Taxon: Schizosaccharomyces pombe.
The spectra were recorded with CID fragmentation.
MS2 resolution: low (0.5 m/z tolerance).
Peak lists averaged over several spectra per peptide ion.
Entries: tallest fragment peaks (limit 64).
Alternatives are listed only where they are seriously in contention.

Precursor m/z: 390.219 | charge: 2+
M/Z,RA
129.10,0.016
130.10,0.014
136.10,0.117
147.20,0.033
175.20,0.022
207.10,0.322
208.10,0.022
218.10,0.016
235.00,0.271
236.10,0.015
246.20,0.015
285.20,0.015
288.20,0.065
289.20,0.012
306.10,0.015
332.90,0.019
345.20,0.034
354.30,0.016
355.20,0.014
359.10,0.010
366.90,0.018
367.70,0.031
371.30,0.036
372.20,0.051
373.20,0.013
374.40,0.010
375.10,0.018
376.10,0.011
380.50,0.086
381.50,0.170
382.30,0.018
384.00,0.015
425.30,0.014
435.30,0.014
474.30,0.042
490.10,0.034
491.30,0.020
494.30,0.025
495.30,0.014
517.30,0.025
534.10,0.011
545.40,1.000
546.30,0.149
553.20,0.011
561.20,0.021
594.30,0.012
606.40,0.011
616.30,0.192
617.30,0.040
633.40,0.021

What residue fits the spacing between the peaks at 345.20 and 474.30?
A residue mass of 129.04, that of glutamate (E), matches the observed gap of 129.10.

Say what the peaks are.
147.20 y1+ | 345.20 y3+ | 474.30 y4+ | 545.40 y5+ | 616.30 y6+ | 235.00 b2+ | 633.40 b6+ | 288.20 b3-H2O+ | 207.10 a2+ | 381.50 precursor-H2O++ | 546.30 y5+ 13C | 617.30 y6+ 13C

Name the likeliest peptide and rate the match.
1. YAAEVVK (confidence 99%)

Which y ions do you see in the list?
y1, y3, y4, y5 and y6.

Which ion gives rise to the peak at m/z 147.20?
The identity of the m/z 147.20 peak is y1+: the last residue (K), charge 1+.

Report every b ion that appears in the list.
b2 and b6.

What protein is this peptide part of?
Autophagy-related protein 101 (atg101, O13978), residues 15 to 21.